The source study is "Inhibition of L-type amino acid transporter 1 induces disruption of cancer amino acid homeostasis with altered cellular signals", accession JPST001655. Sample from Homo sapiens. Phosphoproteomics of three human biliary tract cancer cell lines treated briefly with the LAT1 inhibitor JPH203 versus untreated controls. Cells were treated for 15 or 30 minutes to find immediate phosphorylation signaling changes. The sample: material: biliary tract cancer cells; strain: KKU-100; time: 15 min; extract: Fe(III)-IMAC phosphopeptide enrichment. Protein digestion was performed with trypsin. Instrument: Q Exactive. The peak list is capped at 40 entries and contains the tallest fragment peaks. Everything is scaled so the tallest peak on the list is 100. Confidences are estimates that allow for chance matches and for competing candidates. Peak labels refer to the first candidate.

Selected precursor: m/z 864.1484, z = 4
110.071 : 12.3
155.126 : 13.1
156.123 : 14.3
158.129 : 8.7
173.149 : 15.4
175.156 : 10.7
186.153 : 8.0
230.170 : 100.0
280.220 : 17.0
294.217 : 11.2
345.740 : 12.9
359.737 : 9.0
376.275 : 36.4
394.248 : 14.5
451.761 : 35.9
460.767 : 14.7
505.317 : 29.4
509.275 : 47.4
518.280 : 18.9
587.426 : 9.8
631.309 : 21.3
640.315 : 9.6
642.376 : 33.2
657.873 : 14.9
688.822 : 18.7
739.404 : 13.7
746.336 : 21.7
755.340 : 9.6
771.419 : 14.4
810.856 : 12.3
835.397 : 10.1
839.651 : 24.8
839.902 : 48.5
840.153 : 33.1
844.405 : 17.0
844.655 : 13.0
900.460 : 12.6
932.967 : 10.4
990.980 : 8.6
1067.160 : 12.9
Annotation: y1 at 376.275; y2 at 505.317; y3 at 642.376; y4 at 771.419; y5 at 900.460; y7++ at 657.873; y8++ at 739.404; y11++ at 932.967; b1 at 587.426; b1++ at 294.217; b2++ at 359.737; b3-H3PO4++ at 394.248; b4-H3PO4++ at 451.761; b5-H3PO4++ at 509.275; b7-H3PO4++ at 631.309; b8-H3PO4++ at 688.822; b9-H3PO4++ at 746.336; b10-H3PO4++ at 810.856; p-H3PO4++++ at 839.651; immonium H at 110.071; cleaved tag at 230.170; p-H3PO4++++ 13C at 839.902; p-H3PO4++++ 13C2 at 840.153
Call: [+229.1629]-K[+229.1629]MS[+79.9663]DDEDDDEEEYGK[+229.1629]EEHEK[+229.1629] [99%]
PTMs: a TMT 6/10/11-plex tag on the N-terminus, a TMT 6/10/11-plex tag on K1, phosphorylation on S3, a TMT 6/10/11-plex tag on K15 and a TMT 6/10/11-plex tag on K20 | Chemical formula: C130[13C]16H226N29[15N]4O58PS | Monoisotopic mass: 3452.5626 Da | Error: +0.5 ppm | Intensity explained: 73% | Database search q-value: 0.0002 | Protein match: Transcription elongation factor SPT6 (SUPT6H, Q7KZ85) | Residues: 123-142